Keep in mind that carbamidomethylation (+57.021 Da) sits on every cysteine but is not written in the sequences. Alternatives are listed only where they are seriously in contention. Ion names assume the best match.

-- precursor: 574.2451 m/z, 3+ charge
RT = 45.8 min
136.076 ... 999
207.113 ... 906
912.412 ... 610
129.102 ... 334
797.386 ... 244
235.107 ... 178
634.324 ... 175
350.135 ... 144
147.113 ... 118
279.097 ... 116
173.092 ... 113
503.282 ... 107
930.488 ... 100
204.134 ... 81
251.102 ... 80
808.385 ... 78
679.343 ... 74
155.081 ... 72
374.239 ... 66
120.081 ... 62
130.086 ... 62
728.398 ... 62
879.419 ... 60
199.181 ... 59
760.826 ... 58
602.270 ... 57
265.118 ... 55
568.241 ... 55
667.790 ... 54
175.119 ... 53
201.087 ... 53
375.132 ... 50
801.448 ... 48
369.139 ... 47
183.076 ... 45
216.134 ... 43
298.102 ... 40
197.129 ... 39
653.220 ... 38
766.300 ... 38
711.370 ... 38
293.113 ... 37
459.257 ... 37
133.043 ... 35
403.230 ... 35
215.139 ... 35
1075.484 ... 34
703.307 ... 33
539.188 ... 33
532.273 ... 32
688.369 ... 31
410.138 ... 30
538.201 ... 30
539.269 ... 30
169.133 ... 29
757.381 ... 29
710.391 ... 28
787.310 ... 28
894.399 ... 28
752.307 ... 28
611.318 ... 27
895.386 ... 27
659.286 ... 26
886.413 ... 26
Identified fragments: 129.10 -> y(1)-H2O, 130.09 -> y(1)-NH3, 136.08 -> Y immonium, 147.11 -> y(1), 173.09 -> a(2), 183.08 -> b(2)-H2O, 201.09 -> b(2), 204.13 -> y(2), 298.10 -> b(3)-H2O, 369.14 -> b(4)-H2O, 568.24 -> precursor-H2O+++, 602.27 -> y(12)++, 659.29 -> y(13)-NH3++, 667.79 -> y(13)++, 703.31 -> y(14)++, 752.31 -> y(15)-NH3++, 760.83 -> y(15)++
Best hit: EADAMAVDGGQVYTAGK plus a potassium ion in place of a proton (+37.956 Da), site not determined (low)
Neutral mass: 1719.713 Da

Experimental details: Derived from Dicentrarchus labrax. Experimental condition: material: blood serum. Protease: trypsin. Data acquired on Orbitrap Exploris 480.